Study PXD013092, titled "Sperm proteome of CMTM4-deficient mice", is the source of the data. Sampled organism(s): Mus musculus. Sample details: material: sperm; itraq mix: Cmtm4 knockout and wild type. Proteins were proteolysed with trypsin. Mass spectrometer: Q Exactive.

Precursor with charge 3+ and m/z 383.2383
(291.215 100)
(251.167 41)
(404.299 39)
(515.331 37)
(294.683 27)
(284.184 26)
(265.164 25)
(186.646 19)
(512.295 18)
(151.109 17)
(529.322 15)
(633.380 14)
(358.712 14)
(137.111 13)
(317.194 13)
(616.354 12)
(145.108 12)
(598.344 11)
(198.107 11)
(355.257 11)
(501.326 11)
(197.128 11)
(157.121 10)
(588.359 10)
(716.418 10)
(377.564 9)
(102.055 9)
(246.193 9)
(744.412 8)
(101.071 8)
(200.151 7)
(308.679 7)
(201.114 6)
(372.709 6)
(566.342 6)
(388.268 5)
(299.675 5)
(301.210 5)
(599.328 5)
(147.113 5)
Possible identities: {"[iTRAQ4plex]-RVESQLK[iTRAQ4plex]": "firm"}
Modified residues: an iTRAQ 4-plex tag on the N-terminus and an iTRAQ 4-plex tag on K7; Chemical formula: C44[13C]6H90N14[15N]2O14; Theoretical neutral mass: 1146.6964 Da; Error: -2.9 ppm; Bonds covered: 5 of 6; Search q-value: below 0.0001; Protein: Aspartate aminotransferase, mitochondrial (Got2, P05202); Protein positions: 303-309; Precursor neutral mass: 1146.693 Da
Explained peaks:
291.215 y(1)
404.299 y(2)
515.331 y(3)-NH3
265.164 b(3) 2+
512.295 b(3)-NH3
151.109 b(1) 2+
529.322 b(3)
616.354 b(4)
145.108 whole tag
598.344 b(4)-H2O
501.326 a(3)
588.359 a(4)
716.418 a(5)
377.564 precursor-NH3 3+
102.055 E immonium
744.412 b(5)
101.071 Q immonium
308.679 b(4) 2+
372.709 b(5) 2+
299.675 b(4)-H2O 2+
301.210 b(1)
599.328 b(4)-NH3